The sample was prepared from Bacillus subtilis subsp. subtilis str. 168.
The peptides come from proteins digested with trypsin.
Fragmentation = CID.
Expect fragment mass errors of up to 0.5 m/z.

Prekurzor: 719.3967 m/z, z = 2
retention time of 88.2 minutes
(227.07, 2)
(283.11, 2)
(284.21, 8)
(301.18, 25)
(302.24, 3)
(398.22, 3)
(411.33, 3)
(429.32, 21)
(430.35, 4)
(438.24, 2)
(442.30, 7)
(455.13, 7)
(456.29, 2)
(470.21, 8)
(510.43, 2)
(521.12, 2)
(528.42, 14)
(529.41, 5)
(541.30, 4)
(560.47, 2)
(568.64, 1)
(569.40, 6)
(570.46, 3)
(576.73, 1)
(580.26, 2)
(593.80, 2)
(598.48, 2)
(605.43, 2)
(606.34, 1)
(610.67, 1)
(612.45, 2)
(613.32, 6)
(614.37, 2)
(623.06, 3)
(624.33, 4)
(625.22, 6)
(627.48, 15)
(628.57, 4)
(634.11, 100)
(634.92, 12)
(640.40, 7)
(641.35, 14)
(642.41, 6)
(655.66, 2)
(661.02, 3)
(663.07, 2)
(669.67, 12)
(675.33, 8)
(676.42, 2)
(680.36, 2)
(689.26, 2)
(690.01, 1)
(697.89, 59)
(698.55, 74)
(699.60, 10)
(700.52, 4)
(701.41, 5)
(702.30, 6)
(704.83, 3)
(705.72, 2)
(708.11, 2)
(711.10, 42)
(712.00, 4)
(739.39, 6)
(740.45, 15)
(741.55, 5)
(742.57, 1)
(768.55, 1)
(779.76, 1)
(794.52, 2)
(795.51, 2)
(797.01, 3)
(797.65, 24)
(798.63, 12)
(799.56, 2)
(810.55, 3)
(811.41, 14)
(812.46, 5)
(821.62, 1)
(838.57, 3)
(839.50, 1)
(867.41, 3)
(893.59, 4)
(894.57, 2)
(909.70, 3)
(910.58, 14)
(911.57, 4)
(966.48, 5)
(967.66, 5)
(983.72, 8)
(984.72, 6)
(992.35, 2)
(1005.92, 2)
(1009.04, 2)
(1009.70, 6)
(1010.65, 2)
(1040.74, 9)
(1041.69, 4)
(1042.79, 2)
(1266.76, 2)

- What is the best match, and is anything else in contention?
  [+43.0058]-GAPEGWVAVVKPGK
Estimated probability: 90%
Close rivals: n/a

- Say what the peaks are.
  284.21 [y(3)-17] | 301.18 [y(3)] | 398.22 [b(4)] | 411.33 [y(4)-18] | 429.32 [y(4)] | 430.35 [y(4) isotope] | 510.43 [y(5)-18] | 528.42 [y(5)] | 529.41 [y(5) isotope] | 613.32 [a(6)] | 627.48 [y(6)] | 628.57 [y(6) isotope] | 634.11 [y(12)^2+] | 641.35 [b(6)] | 642.41 [b(6) isotope] | 669.67 [y(13)^2+] | 698.55 [y(7)] | 699.60 [y(7) isotope] | 740.45 [b(7)] | 741.55 [b(7) isotope] | 797.65 [y(8)] | 798.63 [y(8) isotope] | 811.41 [b(8)] | 812.46 [b(8) isotope] | 910.58 [b(9)] | 911.57 [b(9) isotope] | 983.72 [y(9)] | 1009.70 [b(10)] | 1010.65 [b(10) isotope] | 1040.74 [y(10)] | 1041.69 [y(10) isotope]

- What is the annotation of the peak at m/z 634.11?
  That's y(12)^2+ at m/z 634.11, in other words the last 12 residues (PEGWVAVVKPGK), charge 2+.

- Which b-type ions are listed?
  b4, b6, b7, b8, b9 and b10.

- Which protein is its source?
  Large ribosomal subunit protein uL16 (rplP, P14577), residues 88 to 101.